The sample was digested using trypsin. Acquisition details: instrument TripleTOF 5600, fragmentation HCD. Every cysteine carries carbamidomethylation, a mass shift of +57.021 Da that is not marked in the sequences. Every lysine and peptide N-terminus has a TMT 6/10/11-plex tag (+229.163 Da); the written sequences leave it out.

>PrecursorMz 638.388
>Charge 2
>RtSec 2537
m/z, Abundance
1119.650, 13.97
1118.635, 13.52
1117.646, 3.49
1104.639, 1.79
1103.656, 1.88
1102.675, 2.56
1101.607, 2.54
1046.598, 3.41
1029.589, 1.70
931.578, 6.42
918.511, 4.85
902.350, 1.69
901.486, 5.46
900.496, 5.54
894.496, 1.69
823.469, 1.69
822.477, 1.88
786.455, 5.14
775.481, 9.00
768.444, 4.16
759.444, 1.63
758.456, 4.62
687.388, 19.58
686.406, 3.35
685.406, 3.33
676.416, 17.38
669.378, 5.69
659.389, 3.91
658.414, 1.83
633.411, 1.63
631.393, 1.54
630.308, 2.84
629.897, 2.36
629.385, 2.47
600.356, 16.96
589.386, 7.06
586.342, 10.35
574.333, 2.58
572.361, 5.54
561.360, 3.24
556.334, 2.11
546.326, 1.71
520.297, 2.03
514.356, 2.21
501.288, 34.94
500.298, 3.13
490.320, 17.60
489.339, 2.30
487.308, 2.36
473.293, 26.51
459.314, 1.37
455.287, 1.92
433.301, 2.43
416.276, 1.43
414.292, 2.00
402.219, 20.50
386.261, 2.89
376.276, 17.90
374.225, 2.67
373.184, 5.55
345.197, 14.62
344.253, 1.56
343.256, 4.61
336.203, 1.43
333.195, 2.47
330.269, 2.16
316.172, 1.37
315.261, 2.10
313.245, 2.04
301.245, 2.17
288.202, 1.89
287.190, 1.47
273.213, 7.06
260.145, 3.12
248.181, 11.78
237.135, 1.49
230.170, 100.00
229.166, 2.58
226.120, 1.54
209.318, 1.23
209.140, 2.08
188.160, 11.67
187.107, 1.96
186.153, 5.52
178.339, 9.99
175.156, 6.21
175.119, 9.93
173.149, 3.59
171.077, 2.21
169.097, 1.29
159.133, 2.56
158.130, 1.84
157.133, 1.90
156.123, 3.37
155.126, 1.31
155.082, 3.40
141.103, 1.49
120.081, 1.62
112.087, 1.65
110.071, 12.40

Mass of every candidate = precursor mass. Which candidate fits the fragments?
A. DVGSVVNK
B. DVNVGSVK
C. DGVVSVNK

Answer: C, DGVVSVNK. The matched b and y ions number 10 for A, 4 for B and 13 for C.

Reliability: 99%
Assigned peaks: {"376.276": "y1 +K", "490.320": "y2 +N", "589.386": "y3 +V", "676.416": "y4 +S", "775.481": "y5 +V", "931.578": "y7 +GV", "345.197": "b1 +D", "402.219": "b2 +G", "501.288": "b3 +V", "600.356": "b4 +V", "687.388": "b5 +S", "786.455": "b6 +V", "900.496": "b7 +N", "572.361": "y3-NH3", "658.414": "y4-H2O", "659.389": "y4-NH3", "758.456": "y5-NH3", "669.378": "b5-H2O", "768.444": "b6-H2O", "374.225": "a2", "473.293": "a3", "629.385": "prec-H2O^2", "169.097": "int. VS-H2O", "187.107": "int. VS", "230.170": "intact tag"}